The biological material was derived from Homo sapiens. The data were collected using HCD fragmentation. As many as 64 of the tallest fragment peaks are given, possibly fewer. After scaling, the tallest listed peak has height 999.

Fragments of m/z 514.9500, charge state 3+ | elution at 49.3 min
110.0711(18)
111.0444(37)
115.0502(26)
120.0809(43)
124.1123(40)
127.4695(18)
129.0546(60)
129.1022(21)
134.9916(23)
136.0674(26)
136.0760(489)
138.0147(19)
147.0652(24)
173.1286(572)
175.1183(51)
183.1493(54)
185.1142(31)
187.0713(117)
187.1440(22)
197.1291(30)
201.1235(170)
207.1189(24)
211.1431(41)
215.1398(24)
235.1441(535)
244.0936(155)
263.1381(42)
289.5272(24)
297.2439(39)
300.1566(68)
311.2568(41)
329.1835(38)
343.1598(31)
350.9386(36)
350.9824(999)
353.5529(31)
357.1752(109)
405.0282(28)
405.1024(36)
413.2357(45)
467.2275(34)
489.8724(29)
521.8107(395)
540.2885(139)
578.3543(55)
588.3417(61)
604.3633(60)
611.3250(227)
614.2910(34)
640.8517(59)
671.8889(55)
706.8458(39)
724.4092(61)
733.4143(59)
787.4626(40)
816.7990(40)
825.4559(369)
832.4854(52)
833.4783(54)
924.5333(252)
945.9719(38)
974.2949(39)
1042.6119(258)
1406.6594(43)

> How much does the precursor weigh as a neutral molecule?
Computed: 1541.828 Da. Method: (m/z − 1.00728) × 3.

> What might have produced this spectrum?
#1 YVGGEIVTIAHLDR [fairly high]

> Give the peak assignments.
  110.0711 Imm-H
  136.0760 Imm-Y
  175.1183 y1
  235.1441 a2
  244.0936 internal-GGE
  263.1381 b2
  300.1566 internal-GEI
  343.1598 internal-VGGE
  357.1752 internal-GGEI
  413.2357 y7^2
  540.2885 y4
  611.3250 y5
  640.8517 y12^2
  724.4092 y6
  825.4559 y7
  924.5333 y8